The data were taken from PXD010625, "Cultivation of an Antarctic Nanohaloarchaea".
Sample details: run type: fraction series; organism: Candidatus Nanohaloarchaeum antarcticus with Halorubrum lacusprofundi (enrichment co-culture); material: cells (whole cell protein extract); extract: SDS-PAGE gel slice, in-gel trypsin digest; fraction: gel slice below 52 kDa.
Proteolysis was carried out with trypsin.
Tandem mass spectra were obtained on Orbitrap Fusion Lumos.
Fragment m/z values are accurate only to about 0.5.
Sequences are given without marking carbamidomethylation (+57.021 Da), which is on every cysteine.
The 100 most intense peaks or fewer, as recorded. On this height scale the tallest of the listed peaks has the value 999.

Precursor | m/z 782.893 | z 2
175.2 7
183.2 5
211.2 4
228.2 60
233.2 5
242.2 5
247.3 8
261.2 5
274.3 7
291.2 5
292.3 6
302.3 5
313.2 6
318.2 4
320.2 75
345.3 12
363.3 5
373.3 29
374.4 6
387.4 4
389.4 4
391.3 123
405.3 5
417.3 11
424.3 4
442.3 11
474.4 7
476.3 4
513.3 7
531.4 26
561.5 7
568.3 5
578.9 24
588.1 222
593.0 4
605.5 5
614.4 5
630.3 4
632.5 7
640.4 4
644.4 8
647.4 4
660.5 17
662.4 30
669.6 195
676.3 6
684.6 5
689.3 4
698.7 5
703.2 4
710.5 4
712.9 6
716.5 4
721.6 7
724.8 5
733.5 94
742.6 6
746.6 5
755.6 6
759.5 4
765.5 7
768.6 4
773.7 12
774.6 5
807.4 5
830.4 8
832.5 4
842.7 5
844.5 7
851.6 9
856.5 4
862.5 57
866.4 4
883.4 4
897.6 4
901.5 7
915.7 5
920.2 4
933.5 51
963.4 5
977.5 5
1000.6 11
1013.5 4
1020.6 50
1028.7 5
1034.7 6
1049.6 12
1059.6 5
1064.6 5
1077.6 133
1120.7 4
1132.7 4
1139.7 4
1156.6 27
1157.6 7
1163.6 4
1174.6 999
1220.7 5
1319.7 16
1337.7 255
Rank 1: VKYPGSAEAMGEAVR
Reliability: 0.99
Explained intensity: 81% | Bonds covered: 8 of 14 | Order not fixed by the main ion series: V1-K2, E8-A9, G11-R15
Assignments:
- b2, 228.2
- b3-H2O, 373.3
- b3, 391.3
- y5, 531.4
- y12-H2O++, 578.9
- y12++, 588.1
- y6, 662.4
- y13++, 669.6
- y7 or y14++, 733.5
- y8, 862.5
- y9, 933.5
- y10, 1020.6
- y11, 1077.6
- y12-H2O, 1156.6
- y12, 1174.6
- y13, 1337.7